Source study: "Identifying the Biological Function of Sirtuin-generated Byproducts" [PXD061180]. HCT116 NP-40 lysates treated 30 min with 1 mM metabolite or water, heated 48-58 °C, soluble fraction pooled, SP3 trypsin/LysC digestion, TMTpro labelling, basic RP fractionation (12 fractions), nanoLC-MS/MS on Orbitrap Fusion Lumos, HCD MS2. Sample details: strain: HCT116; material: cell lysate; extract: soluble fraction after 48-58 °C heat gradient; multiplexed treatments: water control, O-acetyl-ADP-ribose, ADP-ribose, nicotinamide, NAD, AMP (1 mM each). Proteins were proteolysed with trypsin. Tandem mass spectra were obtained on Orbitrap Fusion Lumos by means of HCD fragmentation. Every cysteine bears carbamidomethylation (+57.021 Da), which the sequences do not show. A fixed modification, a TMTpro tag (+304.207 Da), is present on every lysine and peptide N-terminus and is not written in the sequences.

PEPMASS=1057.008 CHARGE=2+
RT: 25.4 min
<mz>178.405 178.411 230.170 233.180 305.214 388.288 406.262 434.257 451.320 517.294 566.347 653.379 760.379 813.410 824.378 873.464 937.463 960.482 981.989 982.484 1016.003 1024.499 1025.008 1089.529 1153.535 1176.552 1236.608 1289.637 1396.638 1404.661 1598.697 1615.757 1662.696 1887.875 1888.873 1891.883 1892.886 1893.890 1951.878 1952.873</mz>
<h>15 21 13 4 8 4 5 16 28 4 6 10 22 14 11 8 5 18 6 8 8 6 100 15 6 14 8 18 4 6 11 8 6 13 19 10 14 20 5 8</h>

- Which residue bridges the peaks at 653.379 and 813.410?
  It works out to 160.031, which fits cysteine (C) with carbamidomethylation (residue mass 160.031).

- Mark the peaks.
  cleaved tag 305.214, a1 406.262, b1 434.257, y1 451.320, b2-CH4SO 517.294, y2 566.347, y3 653.379, b4-CH4SO 760.379, y4 813.410, b4 824.378, b5-CH4SO 873.464, b5 937.463, y5 960.482, b6 1024.499, prec-CH4SO 2+ 1025.008, y6 1089.529, b7 1153.535, y7 1176.552, b8-CH4SO 1236.608, y8 1289.637, b9-CH4SO 1396.638, y9 1404.661, b11-CH4SO 1598.697, y11-CH4SO 1615.757, b11 1662.696

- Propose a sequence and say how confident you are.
  EM(ox)QDLSEFCSDK
Est. probability: 99%